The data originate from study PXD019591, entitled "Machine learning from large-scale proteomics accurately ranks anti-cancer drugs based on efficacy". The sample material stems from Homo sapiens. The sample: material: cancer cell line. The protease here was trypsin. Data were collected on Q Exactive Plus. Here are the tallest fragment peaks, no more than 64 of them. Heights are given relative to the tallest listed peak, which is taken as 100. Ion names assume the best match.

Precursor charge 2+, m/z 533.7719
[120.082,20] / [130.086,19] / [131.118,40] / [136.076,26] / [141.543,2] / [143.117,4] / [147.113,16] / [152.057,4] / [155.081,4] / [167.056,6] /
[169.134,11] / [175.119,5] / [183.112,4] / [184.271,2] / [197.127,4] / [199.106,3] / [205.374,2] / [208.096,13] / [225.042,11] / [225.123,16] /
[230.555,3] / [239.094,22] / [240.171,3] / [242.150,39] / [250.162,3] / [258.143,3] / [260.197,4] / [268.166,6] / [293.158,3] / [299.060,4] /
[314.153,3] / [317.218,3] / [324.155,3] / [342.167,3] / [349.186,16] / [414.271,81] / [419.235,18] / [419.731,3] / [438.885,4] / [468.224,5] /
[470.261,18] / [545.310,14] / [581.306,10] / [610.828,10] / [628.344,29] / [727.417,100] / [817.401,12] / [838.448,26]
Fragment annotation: 147.113 (y1), 260.197 (y2), 317.218 (y3), 414.271 (y4), 545.310 (y5), 242.150 (b2), 130.086 (y1-NH3), 628.344 (y6-H3PO4), 727.417 (y7-H3PO4), 468.224 (y8-H2O++), 225.123 (b2-NH3), 155.081 (internal PG), 268.166 (internal PGI)
Best hit: LQVT[Phospho]MPGIK (secure, 99%)
Calculated monoisotopic mass: 1065.5294 Da
Precursor mass error: -0.1 ppm
Matched intensity: 51%
Protein's organism: Homo sapiens
Measured neutral mass: 1065.529 Da